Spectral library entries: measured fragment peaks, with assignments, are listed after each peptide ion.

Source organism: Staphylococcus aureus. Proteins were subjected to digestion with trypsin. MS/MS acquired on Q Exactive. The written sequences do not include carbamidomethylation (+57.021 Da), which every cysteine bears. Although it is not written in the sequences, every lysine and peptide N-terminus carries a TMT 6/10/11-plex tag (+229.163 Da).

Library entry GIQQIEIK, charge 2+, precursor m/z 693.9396
230.170,"1000" (tag ion)
376.275,"501" (y1)
898.518,"492" (b6)
656.392,"479" (b4)
489.360,"365" (y2)
618.402,"352" (y3)
528.334,"315" (b3)
400.275,"303" (b2)
110.071,"294"
136.076,"290"
287.191,"281" (b1)
1228.747,"277"
769.476,"267" (b5)
175.119,"263"
372.280,"257" (a2)
731.486,"219" (y4)
1011.602,"193" (b7)
987.603,"176" (y6)
859.544,"161" (y5)
1369.842,"150"
248.180,"148"
1157.709,"146"
830.413,"136"
628.396,"131" (a4)
741.480,"129" (a5)
156.077,"104"
1002.563,"89"
101.071,"83" (imm. Q)
465.129,"81"
188.159,"77"
530.291,"77"
367.229,"77"
1343.759,"75"
648.294,"73"
818.398,"71"
870.525,"68" (a6)
500.339,"68" (a3)
970.576,"67" (y6-NH3)
842.518,"66" (y5-NH3)
176.159,"65"
Certainty: high